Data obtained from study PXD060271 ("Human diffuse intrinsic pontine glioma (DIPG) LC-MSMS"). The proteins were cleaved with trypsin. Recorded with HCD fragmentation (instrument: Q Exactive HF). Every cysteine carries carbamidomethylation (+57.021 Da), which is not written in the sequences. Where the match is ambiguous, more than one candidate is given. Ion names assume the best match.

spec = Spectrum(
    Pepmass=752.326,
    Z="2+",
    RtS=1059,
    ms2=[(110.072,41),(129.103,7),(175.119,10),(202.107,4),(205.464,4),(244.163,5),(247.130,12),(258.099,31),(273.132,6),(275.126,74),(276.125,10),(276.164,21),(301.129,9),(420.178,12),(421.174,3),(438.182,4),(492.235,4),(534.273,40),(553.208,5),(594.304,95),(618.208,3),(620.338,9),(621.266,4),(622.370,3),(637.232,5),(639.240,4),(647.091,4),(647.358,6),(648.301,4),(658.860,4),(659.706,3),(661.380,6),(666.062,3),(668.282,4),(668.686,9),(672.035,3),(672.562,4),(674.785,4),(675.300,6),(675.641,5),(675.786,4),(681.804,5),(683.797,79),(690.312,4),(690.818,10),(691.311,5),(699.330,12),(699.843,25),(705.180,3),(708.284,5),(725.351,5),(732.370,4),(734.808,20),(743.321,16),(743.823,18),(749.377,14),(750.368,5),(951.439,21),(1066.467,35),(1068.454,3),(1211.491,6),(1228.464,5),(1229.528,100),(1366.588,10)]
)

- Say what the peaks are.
  110.072 -> imm. H, 175.119 -> y1, 247.130 -> a2, 275.126 -> b2, 276.164 -> y2, 301.129 -> int(HY), 420.178 -> b3-H2O, 438.182 -> b3, 492.235 -> y4, 553.208 -> b4, 620.338 -> y5, 674.785 -> y11-H2O(2+), 683.797 -> y11(2+), 743.321 -> parent-H2O(2+), 743.823 -> parent-NH3(2+), 749.377 -> y6, 951.439 -> y8, 1066.467 -> y9, 1229.528 -> y10, 1366.588 -> y11

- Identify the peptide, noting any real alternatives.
  HHYDSDEKSETR
Certainty: high, 99%

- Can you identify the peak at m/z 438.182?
  m/z 438.182 is identified as b3, representing the first 3 residues (HHY), charge 1+.

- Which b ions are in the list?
  b2, b3 and b4.

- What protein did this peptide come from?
  ATP-dependent RNA helicase DDX50 (DDX50, Q9BQ39), residues 37 to 48.